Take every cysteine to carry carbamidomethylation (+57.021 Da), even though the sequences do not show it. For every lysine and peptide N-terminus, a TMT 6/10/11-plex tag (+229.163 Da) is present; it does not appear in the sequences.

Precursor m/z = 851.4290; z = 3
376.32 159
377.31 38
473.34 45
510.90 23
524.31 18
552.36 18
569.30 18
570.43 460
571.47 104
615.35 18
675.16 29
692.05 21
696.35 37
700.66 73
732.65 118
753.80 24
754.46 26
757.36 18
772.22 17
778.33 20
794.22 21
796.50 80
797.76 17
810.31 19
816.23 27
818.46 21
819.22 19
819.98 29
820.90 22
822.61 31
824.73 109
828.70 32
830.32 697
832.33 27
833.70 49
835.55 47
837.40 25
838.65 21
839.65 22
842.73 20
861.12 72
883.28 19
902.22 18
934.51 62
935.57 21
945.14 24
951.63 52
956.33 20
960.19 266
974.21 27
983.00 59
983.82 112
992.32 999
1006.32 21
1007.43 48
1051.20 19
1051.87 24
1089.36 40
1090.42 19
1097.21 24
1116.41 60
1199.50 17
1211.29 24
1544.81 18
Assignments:
376.32  y1
473.34  y2
570.43  y3
732.65  b10²⁺
796.50  b11²⁺
861.12  b12²⁺
934.51  b13²⁺
992.32  b14²⁺
983.00  b14-H2O²⁺
983.82  b14-NH3²⁺
377.31  y1 M+1
571.47  y3 M+1
Proposed peptides:
  LQM(+15.99)FFANNHDQEFDPPK | firm
Chemical formula: C110[13C]8H172N26[15N]2O33S | Calculated mass: 2551.2571 Da | Precursor error: +3.1 ppm | Explained intensity: 49% | Source protein: DNA (cytosine-5)-methyltransferase 3A (DNMT3A, Q9Y6K1) | Location: 605-621 | Measured neutral mass: 2551.265 Da | Residues the ladder does not order: L1-D10

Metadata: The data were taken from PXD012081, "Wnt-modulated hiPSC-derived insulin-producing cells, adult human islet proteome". The sample derives from Homo sapiens. Sample details: run type: fraction series; material: hiPSC-derived pancreatic endocrine cells and adult pancreatic islets (mixed in TMT pool); extract: basic pH reversed-phase peptide fraction. Proteolysis: trypsin. Fragmentation by CID; spectra measured on Orbitrap Fusion. Fragment masses are of low resolution, good to about 0.5 m/z.